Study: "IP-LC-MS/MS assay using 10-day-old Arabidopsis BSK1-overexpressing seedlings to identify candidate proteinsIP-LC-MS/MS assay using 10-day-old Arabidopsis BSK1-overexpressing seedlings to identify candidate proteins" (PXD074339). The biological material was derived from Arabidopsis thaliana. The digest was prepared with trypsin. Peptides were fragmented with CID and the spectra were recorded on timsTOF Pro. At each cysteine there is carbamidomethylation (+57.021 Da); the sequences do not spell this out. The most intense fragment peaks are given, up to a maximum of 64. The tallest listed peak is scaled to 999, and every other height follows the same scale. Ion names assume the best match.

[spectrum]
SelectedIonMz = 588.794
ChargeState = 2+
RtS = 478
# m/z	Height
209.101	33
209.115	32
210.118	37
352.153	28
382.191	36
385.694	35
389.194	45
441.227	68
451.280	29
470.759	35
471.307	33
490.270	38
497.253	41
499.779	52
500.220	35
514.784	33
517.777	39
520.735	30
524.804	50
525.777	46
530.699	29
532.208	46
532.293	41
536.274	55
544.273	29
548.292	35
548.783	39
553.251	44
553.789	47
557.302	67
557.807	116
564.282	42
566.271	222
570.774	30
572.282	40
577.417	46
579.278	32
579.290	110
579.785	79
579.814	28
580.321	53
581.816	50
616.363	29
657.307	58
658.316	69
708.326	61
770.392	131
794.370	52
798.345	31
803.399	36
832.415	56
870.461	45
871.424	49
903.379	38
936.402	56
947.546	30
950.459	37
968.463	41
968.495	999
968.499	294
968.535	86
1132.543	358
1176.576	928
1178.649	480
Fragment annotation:
  441.227 y3 +HER
  657.307 y5 +SE
  770.392 y6 +L
  385.694 y6++
  871.424 y7 +T
  968.495 y8 +P
  209.101 b2 +AH
  553.251 y4-NH3
  544.273 y9-H2O++
  389.194 b4-H2O
  579.785 p-H2O++
Putative IDs:
- AHPTLSEHER (good, 95%)
Mods: none | Chemical formula: C49H77N17O17 | Theoretical neutral mass: 1175.5683 Da | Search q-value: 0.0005 | Observed mass: 1175.573 Da | Order not fixed by the main ion series: A1-H2, S6-E7, H8-R10